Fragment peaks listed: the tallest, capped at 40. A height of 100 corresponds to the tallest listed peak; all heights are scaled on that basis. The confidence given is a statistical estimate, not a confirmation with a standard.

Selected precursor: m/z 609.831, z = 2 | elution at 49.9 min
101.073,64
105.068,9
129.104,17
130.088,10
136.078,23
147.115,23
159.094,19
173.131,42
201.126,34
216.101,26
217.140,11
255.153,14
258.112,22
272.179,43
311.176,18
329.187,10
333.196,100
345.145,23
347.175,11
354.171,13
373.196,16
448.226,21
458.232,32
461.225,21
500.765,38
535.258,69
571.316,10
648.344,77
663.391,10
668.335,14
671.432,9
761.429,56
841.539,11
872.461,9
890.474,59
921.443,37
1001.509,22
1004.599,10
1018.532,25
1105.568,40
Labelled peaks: 101.073 immonium Q; 129.104 y1-H2O; 130.088 y1-NH3; 147.115 y1; 159.094 immonium W; 173.131 a2; 201.126 b2; 216.101 internal SQ; 258.112 internal QE; 311.176 b3-H2O; 329.187 b3; 333.196 y2; 345.145 internal SQE; 448.226 y3; 458.232 b4; 500.765 y8-H2O++; 535.258 y4; 571.316 b5; 648.344 y5; 761.429 y6; 872.461 y7-H2O; 890.474 y7; 1001.509 y8-NH3; 1018.532 y8; 1105.568 y9
Match: LSQEILSDWK - high
PTMs: none
Formula: C55H87N13O18
Share of listed intensity explained: 77%
Backbone bonds with an ion: 9 of 9
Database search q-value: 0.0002
Protein's organism: Brochothrix thermosphacta
Precursor neutral mass: 1217.647 Da
Stretches of unproven order: none

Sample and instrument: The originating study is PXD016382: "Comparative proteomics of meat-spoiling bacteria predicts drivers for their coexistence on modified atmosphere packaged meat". Sample conditions: material: bacterial cells; medium: meat simulation medium; time: exponential growth phase. Proteolysis: trypsin. Instrument = Q Exactive HF-X; fragmentation = HCD.